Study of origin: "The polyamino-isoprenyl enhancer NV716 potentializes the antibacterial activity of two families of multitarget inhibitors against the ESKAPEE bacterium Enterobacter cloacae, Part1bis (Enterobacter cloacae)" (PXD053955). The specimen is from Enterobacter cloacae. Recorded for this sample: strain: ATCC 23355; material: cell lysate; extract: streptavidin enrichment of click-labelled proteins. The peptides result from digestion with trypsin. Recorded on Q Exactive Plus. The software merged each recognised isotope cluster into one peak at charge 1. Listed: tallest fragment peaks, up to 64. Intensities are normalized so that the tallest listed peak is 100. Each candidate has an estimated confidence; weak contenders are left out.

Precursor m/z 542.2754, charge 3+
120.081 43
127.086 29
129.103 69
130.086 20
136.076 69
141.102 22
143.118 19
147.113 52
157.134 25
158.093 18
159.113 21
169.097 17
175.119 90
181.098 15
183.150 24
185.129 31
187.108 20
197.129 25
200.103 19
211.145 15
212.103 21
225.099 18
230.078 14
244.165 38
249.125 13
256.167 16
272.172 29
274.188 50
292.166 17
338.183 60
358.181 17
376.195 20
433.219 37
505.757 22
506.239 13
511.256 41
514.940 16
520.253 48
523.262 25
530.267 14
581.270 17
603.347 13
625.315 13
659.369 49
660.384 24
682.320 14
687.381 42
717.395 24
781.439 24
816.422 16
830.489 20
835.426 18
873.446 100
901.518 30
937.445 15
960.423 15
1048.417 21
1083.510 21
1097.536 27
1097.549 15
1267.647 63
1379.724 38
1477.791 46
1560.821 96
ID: M[Oxidation]PIAVSHGEGQVEVR [99%]
Modifications: oxidation on M1 | Elemental formula: C68H113N21O23S | Precursor mass error: +0.3 ppm | Bonds covered: 9 of 14 | Precursor neutral mass: 1623.804 Da | Order not fixed by the main ion series: P2-I3, A4-V5, G10-E13
Interpreted peaks:
  873.446 y8
  175.119 y1
  1267.647 y12
  274.188 y2
  1477.791 y14
  687.381 y6
  1097.536 y10
  505.757 y9++
  158.093 y1-NH3
  358.181 b3
  816.422 y7
  181.098 b2-CH4SO
  625.315 y12-H2O++